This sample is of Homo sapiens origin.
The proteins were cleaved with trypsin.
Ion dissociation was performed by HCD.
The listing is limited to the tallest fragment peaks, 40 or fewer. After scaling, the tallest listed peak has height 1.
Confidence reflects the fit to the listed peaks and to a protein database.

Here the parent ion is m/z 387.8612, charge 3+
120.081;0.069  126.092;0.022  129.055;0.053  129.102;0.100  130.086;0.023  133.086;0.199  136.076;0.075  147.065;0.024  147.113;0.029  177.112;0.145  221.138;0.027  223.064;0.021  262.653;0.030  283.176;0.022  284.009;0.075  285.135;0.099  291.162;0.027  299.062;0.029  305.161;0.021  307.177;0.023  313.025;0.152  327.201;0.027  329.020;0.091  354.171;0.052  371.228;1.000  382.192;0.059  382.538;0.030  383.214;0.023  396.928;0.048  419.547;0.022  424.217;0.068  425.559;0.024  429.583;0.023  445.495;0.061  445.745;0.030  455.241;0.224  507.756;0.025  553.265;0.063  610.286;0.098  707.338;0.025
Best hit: [Acetyl]-FHKPGENYK, 90%; alternatively FHK[Acetyl]PGENYK, 5%
Mods: acetylation on the N-terminus; Calculated mass: 1160.5615 Da; Share of listed intensity explained: 28%; Cleavages seen: 5 of 8; Organism: Homo sapiens
Fragment matches (first sequence):
120.081;0.069 [imm F]  126.092;0.022 [unknown]  129.055;0.053 [unknown]  129.102;0.100 [y1-H2O]  130.086;0.023 [y1-NH3]  133.086;0.199 [unknown]  136.076;0.075 [imm Y]  147.065;0.024 [unknown]  147.113;0.029 [y1]  177.112;0.145 [unknown]  221.138;0.027 [unknown]  223.064;0.021 [unknown]  262.653;0.030 [unknown]  283.176;0.022 [internal-KPG]  284.009;0.075 [unknown]  285.135;0.099 [unknown]  291.162;0.027 [unknown]  299.062;0.029 [unknown]  305.161;0.021 [b5^2]  307.177;0.023 [unknown]  313.025;0.152 [unknown]  327.201;0.027 [unknown]  329.020;0.091 [unknown]  354.171;0.052 [y6^2]  371.228;1.000 [unknown]  382.192;0.059 [parent-NH3^3]  382.538;0.030 [unknown]  383.214;0.023 [unknown]  396.928;0.048 [unknown]  419.547;0.022 [unknown]  424.217;0.068 [y3]  425.559;0.024 [unknown]  429.583;0.023 [unknown]  445.495;0.061 [unknown]  445.745;0.030 [unknown]  455.241;0.224 [b3]  507.756;0.025 [unknown]  553.265;0.063 [y4]  610.286;0.098 [y5]  707.338;0.025 [y6]